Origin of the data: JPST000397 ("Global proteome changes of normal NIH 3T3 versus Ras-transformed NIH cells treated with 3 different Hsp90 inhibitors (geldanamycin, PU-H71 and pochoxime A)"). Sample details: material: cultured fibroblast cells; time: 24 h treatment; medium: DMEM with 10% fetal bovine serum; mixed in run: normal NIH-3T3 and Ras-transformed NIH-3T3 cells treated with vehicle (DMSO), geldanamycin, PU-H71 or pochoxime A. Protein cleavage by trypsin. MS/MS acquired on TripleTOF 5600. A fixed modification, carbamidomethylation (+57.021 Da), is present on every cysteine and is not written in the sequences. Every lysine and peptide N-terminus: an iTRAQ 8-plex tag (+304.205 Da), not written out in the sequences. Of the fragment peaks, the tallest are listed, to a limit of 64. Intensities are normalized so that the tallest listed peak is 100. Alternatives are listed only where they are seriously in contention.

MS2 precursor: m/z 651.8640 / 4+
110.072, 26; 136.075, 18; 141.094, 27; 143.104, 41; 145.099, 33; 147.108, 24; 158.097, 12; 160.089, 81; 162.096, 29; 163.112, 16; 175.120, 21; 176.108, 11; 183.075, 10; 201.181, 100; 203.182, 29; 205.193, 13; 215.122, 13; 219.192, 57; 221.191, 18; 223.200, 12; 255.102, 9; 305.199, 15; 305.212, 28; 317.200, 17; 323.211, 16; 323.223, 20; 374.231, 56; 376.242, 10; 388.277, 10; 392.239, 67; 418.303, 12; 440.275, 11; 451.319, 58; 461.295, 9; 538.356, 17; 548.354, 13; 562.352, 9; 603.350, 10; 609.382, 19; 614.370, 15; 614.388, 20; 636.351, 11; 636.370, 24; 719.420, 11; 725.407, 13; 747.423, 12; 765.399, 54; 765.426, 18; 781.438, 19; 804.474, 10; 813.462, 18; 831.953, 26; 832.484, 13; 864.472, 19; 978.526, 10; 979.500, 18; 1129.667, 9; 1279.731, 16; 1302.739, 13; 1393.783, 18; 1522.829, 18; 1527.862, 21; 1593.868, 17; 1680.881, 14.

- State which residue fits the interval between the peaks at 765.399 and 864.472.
  Measured gap 99.073 versus residue mass 99.068: a match to valine (V).

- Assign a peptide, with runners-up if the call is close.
  SPFEVNVDKAQGDASK (0.99)

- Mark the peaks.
  - 305.199: y3^2+
- 305.212: tag ion
- 392.239: b1
- 451.319: y1
- 461.295: a2
- 538.356: y2
- 609.382: y3
- 636.370: b3
- 765.399: b4
- 781.438: y5
- 864.472: b5
- 978.526: b6
- 1527.862: y9

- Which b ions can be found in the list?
  b1, b3, b4, b5 and b6.

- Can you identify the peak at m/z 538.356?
  The peak at m/z 538.356 is assigned to y2, which represents the last 2 residues (SK), charge 1+.

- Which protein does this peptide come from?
  Filamin-B (Flnb, Q80X90), residues 341 to 356.

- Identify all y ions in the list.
  y1, y2, y3, y5 and y9.